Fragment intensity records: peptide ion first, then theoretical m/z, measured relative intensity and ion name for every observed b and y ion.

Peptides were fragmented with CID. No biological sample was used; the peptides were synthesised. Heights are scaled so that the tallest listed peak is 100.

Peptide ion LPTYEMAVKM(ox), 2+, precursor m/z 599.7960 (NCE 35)
211.14   6 b2
294.15   21 y2
298.15   1 y5^2
312.19   5 b3
362.67   4 y6^2
393.22   5 y3
444.20   3 y7^2
464.25   12 y4
475.26   8 b4
494.73   8 y8^2
517.27   9 b9^2
543.25   100 y9^2
604.30   1 b5
724.34   25 y6
735.34   45 b6
806.38   24 b7
887.40   20 y7
905.44   27 b8
988.45   18 y8
1033.54   23 b9
1085.50   5 y9

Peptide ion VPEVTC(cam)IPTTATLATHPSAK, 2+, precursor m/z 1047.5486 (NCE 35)
326.17   3 b3
402.23   5 y4
425.24   2 b4
526.29   2 b5
539.29   3 y5
640.34   4 y6
686.32   4 b6
711.38   4 y7
784.91   2 y15^2
799.40   17 b7
824.46   3 y8
835.43   4 y16^2
846.93   2 b16^2
884.97   3 y17^2
896.45   2 b8
925.51   7 y9
938.98   2 b18^2
949.49   2 y18^2
974.50   7 b19^2
996.55   7 y10
997.50   14 b9
1097.59   3 y11
1098.55   2 b10
1169.59   2 b11
1198.64   2 y12
1270.63   1 b12
1295.70   100 y13
1383.72   2 b13
1408.78   11 y14
1454.76   2 b14
1568.81   7 y15
1669.86   7 y16
1692.86   8 b16

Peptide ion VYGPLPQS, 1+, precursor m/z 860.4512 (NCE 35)
331.16   83 y3
444.25   4 y4
530.30   36 b5
541.30   19 y5
598.32   100 y6
627.35   5 b6
755.41   53 b7
761.38   6 y7

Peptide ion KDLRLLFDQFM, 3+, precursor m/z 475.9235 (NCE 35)
150.06   22 y1
297.13   15 y2
443.78   4 b7^2
501.29   4 b8^2
565.32   63 b9^2
638.86   100 b10^2

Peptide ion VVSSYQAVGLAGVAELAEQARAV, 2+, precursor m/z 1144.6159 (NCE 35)
345.22   4 y3
416.26   10 y4
536.27   3 b5
544.32   14 y5
607.33   5 y12^2
664.33   8 b6
673.36   38 y6
699.39   6 y14^2
735.37   18 b7
744.40   35 y7
834.44   42 b8
857.48   16 y8
876.98   5 y18^2
891.46   9 b9
958.52   12 y19^2
986.53   35 y9
1002.03   7 y20^2
1004.54   20 b10
1045.55   35 y21^2
1050.56   29 b21^2
1057.56   75 y10
1075.58   32 b11
1086.08   41 b22^2
1132.60   5 b12
1156.63   6 y11
1213.65   81 y12
1231.67   31 b13
1284.69   43 y13
1302.71   6 b14
1397.77   13 y14
1431.75   7 b15
1454.80   100 y15
1544.83   13 b16
1553.86   25 y16
1615.87   6 b17
1624.90   14 y17
1744.91   2 b18
1752.96   3 y18
1872.97   6 b19
1944.01   4 b20

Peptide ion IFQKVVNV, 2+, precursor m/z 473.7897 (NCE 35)
232.13   21 y2
261.16   38 b2
331.20   6 y3
343.71   21 y6^2
358.23   2 b6^2
389.22   10 b3
415.25   31 b7^2
417.25   14 y7^2
430.27   3 y4
517.31   3 b4
558.36   20 y5
616.38   9 b5
686.42   100 y6
715.45   39 b6
829.49   11 b7
833.49   10 y7

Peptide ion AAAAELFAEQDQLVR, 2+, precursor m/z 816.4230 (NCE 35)
274.19   13 y2
285.16   2 b4
387.27   23 y3
414.20   8 b5
515.33   22 y4
527.28   28 b6
553.29   2 y9^2
609.83   1 y10^2
630.36   51 y5
674.35   51 b7
709.87   5 y12^2
745.39   52 b8
758.42   53 y6
780.90   2 y14^2
874.43   36 b9
887.46   86 y7
958.50   100 y8
1002.49   29 b10
1105.56   86 y9
1117.52   19 b11
1218.65   27 y10
1245.57   27 b12
1347.69   9 y11
1358.66   29 b13
1457.73   64 b14